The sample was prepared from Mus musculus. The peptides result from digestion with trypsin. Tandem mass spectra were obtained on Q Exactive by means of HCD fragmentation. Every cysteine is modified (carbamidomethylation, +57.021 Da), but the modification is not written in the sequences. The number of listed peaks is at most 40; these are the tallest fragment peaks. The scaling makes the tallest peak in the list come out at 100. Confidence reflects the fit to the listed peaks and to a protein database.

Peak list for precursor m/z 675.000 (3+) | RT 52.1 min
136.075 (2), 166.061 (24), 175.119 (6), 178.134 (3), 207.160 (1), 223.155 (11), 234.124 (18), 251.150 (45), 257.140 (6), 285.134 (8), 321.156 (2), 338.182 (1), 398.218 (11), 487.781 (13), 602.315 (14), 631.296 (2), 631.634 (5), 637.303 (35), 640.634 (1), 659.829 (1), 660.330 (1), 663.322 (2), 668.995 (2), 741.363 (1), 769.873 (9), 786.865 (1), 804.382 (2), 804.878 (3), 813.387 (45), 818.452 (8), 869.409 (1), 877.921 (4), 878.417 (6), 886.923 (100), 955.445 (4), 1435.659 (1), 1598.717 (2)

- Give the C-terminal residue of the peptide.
  Arginine, written R.

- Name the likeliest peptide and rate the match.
  1. IHFSGYDNDRPGNLVYR, 0.99

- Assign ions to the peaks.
  175.119 -> y1 | 338.182 -> y2 | 818.452 -> y7 | 487.781 -> y8++ | 602.315 -> y10++ | 659.829 -> y11++ | 741.363 -> y12++ | 769.873 -> y13++ | 813.387 -> y14++ | 886.923 -> y15++ | 955.445 -> y16++ | 637.303 -> y16+++ | 251.150 -> b2 | 398.218 -> b3 | 321.156 -> y2-NH3 | 804.382 -> y14-H2O++ | 804.878 -> y14-NH3++ | 877.921 -> y15-H2O++ | 234.124 -> b4-H2O++ | 223.155 -> a2 | 668.995 -> precursor-H2O+++ | 257.140 -> int HF-CO | 285.134 -> int HF | 136.075 -> Y immonium | 660.330 -> y11++ isotope | 878.417 -> y15-H2O++ isotope